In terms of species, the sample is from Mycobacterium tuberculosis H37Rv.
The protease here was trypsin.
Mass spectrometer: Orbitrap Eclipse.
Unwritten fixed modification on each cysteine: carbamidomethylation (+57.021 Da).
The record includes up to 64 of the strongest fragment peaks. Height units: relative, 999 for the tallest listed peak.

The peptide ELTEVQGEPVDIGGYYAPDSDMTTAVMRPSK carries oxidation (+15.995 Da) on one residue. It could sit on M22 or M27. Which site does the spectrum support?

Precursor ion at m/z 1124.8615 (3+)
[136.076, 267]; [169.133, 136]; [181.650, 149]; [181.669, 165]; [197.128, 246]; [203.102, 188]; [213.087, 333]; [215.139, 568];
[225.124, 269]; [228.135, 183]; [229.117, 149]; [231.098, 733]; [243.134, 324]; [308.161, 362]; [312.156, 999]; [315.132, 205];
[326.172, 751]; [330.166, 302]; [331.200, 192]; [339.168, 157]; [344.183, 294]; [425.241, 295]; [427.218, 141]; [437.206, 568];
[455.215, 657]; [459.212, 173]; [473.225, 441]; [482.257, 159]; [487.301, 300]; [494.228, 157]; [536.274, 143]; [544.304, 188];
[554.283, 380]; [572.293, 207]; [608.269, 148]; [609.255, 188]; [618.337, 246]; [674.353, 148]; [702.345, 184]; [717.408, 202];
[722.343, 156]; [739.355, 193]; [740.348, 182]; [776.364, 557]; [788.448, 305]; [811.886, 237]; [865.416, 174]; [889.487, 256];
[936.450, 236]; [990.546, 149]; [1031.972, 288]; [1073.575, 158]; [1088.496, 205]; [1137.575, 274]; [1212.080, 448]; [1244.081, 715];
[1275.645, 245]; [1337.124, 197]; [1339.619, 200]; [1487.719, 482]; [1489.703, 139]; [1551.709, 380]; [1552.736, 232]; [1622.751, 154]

With the modification on M22 there is a fit to y5 at 618.337, y7 at 788.448 and y8 at 889.487; with it on M27 there is not. M22 is the modified position, so the peptide reads ELTEVQGEPVDIGGYYAPDSDM(+15.99)TTAVMRPSK.

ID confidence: secure, 99%
Labelled peaks: 136.076 imm Y | 169.133 internal PV-CO | 197.128 internal PV | 203.102 internal TT | 213.087 internal PD | 215.139 a2 | 225.124 b2-H2O | 228.135 internal VQ | 229.117 internal EV | 231.098 internal TE | 243.134 b2 | 312.156 internal PVD | 315.132 internal QGE | 326.172 b3-H2O | 330.166 internal TEV | 331.200 y3 | 344.183 b3 | 425.241 internal PVDI | 455.215 b4-H2O | 473.225 b4 | 487.301 y4 | 554.283 b5-H2O | 572.293 b5 | 618.337 y5 | 717.408 y6 | 739.355 b7-H2O | 740.348 b7-NH3 | 776.364 y14 2+ | 788.448 y7 | 811.886 y15 2+ | 889.487 y8 | 990.546 y9 | 1031.972 y19 2+ | 1073.575 y10-CH4SO | 1088.496 y20 2+ | 1137.575 y10 | 1212.080 y23-CH4SO 2+ | 1244.081 y23 2+ | 1275.645 y12-CH4SO | 1337.124 y25 2+ | 1339.619 y12 | 1487.719 y14-CH4SO | 1551.709 y14 | 1622.751 y15